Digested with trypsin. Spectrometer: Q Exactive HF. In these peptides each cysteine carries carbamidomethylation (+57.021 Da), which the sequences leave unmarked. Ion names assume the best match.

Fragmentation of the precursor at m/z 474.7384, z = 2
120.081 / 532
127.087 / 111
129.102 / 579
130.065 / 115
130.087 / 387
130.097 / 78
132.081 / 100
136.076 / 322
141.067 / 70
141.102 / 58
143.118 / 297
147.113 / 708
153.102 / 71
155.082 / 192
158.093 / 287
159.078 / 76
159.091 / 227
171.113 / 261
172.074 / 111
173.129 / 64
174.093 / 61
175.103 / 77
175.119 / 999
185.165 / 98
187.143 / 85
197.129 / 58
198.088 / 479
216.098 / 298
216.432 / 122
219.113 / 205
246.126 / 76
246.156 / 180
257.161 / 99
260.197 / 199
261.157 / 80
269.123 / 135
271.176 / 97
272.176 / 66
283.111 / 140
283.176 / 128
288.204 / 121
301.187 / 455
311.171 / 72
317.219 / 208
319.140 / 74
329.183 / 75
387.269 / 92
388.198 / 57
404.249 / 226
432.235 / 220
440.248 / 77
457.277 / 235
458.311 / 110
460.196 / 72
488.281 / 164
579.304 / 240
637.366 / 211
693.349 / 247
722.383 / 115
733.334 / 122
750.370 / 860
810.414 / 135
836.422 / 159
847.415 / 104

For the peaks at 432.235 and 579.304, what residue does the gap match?
Observed 147.069, residue mass 147.068, matched to phenylalanine (F).

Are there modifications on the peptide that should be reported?
No, there is none to report.

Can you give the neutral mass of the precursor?
A neutral mass of 947.462 Da follows from (m/z − 1.00728) × 2.

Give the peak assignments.
y1 +R at 175.119 | y2 +A at 246.156 | y3 +W at 432.235 | y4 +F at 579.304 | y5 +N at 693.349 | y6 +G at 750.370 | y7 +P at 847.415 | y1-NH3 at 158.093 | a2 at 171.113 | PGN internal at 269.123 | GNF internal at 319.140 | immonium F at 120.081 | immonium W at 159.091

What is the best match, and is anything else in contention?
* TPGNFWAR - 99%